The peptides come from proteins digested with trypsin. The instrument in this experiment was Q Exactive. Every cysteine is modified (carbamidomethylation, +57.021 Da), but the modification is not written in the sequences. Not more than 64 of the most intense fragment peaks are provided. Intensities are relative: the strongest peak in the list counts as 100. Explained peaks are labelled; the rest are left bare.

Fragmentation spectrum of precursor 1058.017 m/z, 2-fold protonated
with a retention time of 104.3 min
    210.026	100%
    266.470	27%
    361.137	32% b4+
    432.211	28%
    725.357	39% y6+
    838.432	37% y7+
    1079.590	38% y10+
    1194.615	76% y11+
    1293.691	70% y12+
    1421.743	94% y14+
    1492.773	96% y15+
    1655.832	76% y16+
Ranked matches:
1. TSDGVYAGAVDGALLYQESAK (90%)
Monoisotopic mass: 2114.0168 Da; Explained intensity: 78%; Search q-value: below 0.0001; Order not shown by the fragments: T1-G4, G8-A9, G12-L14, Y16-K21